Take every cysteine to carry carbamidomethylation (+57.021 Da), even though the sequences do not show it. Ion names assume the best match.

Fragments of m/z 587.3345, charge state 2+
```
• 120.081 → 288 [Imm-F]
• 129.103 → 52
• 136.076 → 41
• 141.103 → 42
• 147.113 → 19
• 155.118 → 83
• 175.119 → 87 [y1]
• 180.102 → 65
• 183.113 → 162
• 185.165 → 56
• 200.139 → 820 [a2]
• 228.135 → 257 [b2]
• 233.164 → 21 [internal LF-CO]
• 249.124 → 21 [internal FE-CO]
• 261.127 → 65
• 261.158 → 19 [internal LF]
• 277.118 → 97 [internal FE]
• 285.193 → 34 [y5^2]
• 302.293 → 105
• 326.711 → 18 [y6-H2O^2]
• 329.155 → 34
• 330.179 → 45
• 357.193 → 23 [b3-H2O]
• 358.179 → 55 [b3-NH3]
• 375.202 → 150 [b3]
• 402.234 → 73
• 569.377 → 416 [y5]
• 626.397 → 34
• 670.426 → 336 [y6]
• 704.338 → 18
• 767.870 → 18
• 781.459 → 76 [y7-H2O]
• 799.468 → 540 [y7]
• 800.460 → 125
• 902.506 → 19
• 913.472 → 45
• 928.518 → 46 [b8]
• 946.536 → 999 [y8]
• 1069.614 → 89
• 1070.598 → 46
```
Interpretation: NLFETPILAR (0.99)
Monoisotopic mass: 1172.6554 Da | Share of listed intensity explained: 78% | Cleavages seen: 6 of 9 | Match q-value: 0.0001 | Organism: Homo sapiens

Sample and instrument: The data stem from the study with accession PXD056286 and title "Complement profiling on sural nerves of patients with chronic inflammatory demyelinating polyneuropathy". Sampled organism(s): Homo sapiens. For digestion, trypsin was used. Data were collected with HCD fragmentation on Q Exactive HF.